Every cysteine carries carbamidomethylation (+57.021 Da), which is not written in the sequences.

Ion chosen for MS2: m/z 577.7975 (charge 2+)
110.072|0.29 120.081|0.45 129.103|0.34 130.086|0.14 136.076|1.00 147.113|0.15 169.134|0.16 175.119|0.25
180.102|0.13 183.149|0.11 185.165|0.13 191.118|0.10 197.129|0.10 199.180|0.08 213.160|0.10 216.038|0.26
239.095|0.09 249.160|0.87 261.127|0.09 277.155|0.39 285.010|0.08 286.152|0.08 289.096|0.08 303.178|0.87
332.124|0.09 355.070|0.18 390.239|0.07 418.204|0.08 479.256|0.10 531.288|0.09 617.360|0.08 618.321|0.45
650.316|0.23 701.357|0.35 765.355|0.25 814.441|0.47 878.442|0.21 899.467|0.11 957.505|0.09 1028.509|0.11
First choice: YLLM(ox)SIDQR
Probability correct: 99%
Precursor mass error: +0.3 ppm
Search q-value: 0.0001
Protein: Small ribosomal subunit protein uS15m (MRPS15, P82914)
Position in protein: 155-163
Stretches of unproven order: Y1-L2
Peak identities:
175.119  y1
303.178  y2
418.204  y3
531.288  y4
618.321  y5
765.355  y6
878.442  y7
277.155  b2
390.239  b3
286.152  y2-NH3
701.357  y6-CH4SO
814.441  y7-CH4SO
249.160  a2
261.127  internal LM(ox)
136.076  imm Y

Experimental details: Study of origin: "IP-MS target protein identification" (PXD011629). Monoclonal antibodies were used to immunoprecipitate their target proteins from cell culture extracts, maize or zebrafish tissue lysates. The specific bands, identified by comparison with a negative antibody control on SDS-PAGE and Western blot, were excised and analysed by LC-MS/MS to identify the antigen. The sample: material: SDS-PAGE gel band of immunoprecipitate; treatment: immunoprecipitation with monoclonal antibody; extract: antibody pull-down, in-gel digest. Digest: trypsin. MS/MS fragmentation: HCD.